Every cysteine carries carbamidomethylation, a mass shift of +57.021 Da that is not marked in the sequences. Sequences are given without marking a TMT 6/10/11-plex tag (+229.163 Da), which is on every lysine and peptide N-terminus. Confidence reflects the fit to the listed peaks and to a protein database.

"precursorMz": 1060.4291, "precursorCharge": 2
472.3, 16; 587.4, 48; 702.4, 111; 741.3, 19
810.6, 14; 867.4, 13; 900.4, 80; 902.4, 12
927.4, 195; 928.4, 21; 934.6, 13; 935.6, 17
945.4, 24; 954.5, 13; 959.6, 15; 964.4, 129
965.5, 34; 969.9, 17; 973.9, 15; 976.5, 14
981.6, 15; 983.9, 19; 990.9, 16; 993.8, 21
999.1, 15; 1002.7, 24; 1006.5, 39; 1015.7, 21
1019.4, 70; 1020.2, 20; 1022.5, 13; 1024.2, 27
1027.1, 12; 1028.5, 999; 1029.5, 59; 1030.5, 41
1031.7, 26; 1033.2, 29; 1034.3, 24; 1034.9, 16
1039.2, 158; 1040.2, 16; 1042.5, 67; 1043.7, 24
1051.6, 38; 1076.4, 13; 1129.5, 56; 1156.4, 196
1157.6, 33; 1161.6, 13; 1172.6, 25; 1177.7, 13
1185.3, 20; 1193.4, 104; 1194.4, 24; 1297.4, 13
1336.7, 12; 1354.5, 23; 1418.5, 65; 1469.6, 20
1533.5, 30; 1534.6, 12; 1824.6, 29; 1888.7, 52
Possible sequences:
1. IEDDM(+15.99)DGGDWSFCDGR - confident
PTMs: oxidation on M5 | Error: -1.2 ppm | Bond coverage: 8 of 15 | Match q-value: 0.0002 | Protein: Integrin alpha-6 (ITGA6, P23229) | Neutral mass: 2118.844 Da
Assigned peaks: 1156.4 y10 | 927.4 y7 | 964.4 b6 | 702.4 b4 | 1193.4 b9 | 1042.5 y8 | 1418.5 y12 | 1888.7 b14 | 587.4 b3 | 1051.6 parent-H2O++ | 965.5 b6 isotope | 1157.6 y10 isotope | 1533.5 y13 | 1194.4 b9 isotope | 1043.7 y8 isotope | 928.4 y7 isotope | 741.3 y6 | 472.3 b2 | 1534.6 y13 isotope

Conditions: Organism(s): Homo sapiens. Conditions of this sample: fraction: 5. Protein digestion was performed with trypsin. The mass spectrometer used was Orbitrap Fusion Lumos, with CID as the fragmentation method. Fragments were measured at unit resolution, so match them within 0.5 m/z.